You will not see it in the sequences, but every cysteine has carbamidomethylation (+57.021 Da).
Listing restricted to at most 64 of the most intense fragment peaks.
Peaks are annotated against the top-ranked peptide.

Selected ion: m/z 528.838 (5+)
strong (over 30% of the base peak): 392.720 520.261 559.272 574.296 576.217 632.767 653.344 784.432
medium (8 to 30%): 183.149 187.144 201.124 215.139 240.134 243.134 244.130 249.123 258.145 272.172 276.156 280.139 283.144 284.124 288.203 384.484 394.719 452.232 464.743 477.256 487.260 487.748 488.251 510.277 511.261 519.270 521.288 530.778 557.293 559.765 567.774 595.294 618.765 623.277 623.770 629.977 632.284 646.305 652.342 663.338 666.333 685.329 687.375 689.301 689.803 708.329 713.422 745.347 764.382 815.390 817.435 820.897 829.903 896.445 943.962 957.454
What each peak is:
ion	m/z
y7^2	394.72
y8^2 +D	452.23
y9^2 +A	487.75
y10^2 +C	567.77
y11^2 +E	632.28
b9^2	576.22
b9^3	384.48
b10^2 +L	632.77
b11^2 +L	689.30
y2-NH3	201.12
y9-NH3	957.45
y11-H2O^2	623.28
b10-H2O^2	623.77
y9^2+i	488.25
b11^2+i	689.80
Peptide: [+27.9949]-VHKECCHGDLLECADDRADLAK 35%

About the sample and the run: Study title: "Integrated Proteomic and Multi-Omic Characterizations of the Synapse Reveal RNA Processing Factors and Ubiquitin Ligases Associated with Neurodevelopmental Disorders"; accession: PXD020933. Organisms in this study: Homo sapiens and Mus musculus. PSD fractionation (sucrose/Triton/deoxycholate) or antibody immunoprecipitation from cortex lysate; SDS-PAGE, gel slices trypsin-digested, peptides extracted, stage-tip desalting; nanoLC (EASY-nLC1200) on Q Exactive Plus Orbitrap. Conditions of this sample: strain: hiPSC-derived induced neurons; material: induced neurons; time: 3 weeks; extract: postsynaptic density fraction. The peptides come from proteins digested with trypsin. Fragmented using HCD.